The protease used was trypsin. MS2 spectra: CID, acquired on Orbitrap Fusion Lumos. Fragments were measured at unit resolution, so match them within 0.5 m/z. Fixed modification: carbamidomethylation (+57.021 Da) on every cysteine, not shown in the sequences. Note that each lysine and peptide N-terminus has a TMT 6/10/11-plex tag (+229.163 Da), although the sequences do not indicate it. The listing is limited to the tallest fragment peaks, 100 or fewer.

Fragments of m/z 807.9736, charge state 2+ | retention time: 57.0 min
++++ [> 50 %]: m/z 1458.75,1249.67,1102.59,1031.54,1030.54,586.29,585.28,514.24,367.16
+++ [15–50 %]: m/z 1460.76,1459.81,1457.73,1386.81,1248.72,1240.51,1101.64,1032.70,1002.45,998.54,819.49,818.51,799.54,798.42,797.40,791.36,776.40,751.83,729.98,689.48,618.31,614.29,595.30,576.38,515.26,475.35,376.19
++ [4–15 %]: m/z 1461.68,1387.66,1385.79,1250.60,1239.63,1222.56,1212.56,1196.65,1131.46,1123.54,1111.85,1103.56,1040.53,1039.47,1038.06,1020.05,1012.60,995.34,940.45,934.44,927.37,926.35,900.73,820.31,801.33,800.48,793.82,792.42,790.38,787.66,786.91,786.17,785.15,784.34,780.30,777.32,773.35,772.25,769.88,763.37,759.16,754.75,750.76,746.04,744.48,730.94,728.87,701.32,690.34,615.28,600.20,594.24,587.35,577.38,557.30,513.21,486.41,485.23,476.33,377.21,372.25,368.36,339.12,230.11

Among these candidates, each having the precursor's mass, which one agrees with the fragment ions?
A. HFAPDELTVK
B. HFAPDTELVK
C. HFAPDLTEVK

A fits best. Series b and y, matched ions: 15 for A, 11 for B and 11 for C.

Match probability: 0.99
Assigned peaks:
- a1, 339.12
- b1, 367.16
- y1, 376.19
- y2, 475.35
- y2 iso1, 476.33
- b2, 514.24
- a3, 557.30
- y3, 576.38
- y3 iso1, 577.38
- b3, 585.28
- y4, 689.48
- y4 iso1, 690.34
- b5-NH3, 780.30
- b5, 797.40
- y5, 818.51
- b6, 926.35
- y7-H2O, 1012.60
- y7, 1030.54
- b7, 1039.47
- y8, 1101.64
- b9, 1239.63
- y9, 1248.72